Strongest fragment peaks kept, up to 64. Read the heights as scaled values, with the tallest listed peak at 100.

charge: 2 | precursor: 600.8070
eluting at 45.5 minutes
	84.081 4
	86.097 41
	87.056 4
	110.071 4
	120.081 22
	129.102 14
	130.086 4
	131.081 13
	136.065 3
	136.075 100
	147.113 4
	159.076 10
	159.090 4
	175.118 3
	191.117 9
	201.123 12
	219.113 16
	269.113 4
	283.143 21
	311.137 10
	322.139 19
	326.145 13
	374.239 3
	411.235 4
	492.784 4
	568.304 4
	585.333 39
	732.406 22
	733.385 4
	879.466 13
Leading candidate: SAYFFPNNLK
Conf.: 99%
Modified residues: none
Calculated mass: 1199.5975 Da
Bond coverage: 6 of 9
Organism: Saccharomyces cerevisiae
Observed mass: 1199.599 Da
Order not shown by the fragments: S1-A2, P6-N7, N8-L9
Explained peaks:
84.081 → immonium K-NH3
86.097 → immonium L/I
87.056 → immonium N
120.081 → immonium F
129.102 → y1-H2O
130.086 → y1-NH3
131.081 → a2
136.075 → immonium Y
147.113 → y1
159.076 → b2
283.143 → YF-CO internal
311.137 → YF internal
322.139 → b3
326.145 → PNN internal
374.239 → y3
568.304 → y5-NH3
585.333 → y5
732.406 → y6
879.466 → y7

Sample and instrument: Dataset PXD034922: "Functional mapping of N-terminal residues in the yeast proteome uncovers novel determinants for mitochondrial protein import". The sample was obtained from Saccharomyces cerevisiae. Sample details: strain: BY4741; material: cells; genotype: ARD1-protein A tagged; treatment: bait Ard1p (NatA); extract: IgG affinity purification of translating ribosomes (sel-TRAP). Protein digestion was performed with trypsin. Spectra were acquired by HCD fragmentation; the instrument was Q Exactive.